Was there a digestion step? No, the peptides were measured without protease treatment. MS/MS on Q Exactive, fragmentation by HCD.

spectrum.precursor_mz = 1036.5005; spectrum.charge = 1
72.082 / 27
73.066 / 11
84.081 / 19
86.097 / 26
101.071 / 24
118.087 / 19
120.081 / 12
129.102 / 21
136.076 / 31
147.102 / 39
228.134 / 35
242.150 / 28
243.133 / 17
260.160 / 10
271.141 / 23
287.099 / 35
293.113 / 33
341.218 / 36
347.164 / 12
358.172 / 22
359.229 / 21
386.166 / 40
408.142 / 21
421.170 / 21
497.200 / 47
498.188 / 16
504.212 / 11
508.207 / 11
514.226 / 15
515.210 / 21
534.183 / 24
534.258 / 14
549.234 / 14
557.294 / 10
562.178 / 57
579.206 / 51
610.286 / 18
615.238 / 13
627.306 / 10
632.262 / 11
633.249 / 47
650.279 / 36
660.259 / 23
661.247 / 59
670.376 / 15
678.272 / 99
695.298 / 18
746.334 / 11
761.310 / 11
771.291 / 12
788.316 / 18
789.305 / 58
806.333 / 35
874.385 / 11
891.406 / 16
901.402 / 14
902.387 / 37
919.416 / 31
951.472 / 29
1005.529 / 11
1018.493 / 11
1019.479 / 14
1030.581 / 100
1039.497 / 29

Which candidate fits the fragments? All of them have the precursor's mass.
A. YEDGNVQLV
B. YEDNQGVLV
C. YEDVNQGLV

Option A: YEDGNVQLV.

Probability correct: 0.99
Annotated peaks: y1 = 118.087, y3 = 359.229, b2 = 293.113, b3 = 408.142, b5 = 579.206, b6 = 678.272, b7 = 806.333, b8 = 919.416, y3-H2O = 341.218, b5-NH3 = 562.178, b6-H2O = 660.259, b6-NH3 = 661.247, b7-H2O = 788.316, b7-NH3 = 789.305, b8-H2O = 901.402, b8-NH3 = 902.387, a6 = 650.279, p-H2O = 1018.493, int. VQ = 228.134, int. QL = 242.150, int. GNV = 271.141, int. DGN = 287.099, int. DGNV = 386.166, imm V = 72.082, imm L/I = 86.097, imm Q = 101.071, imm Y = 136.076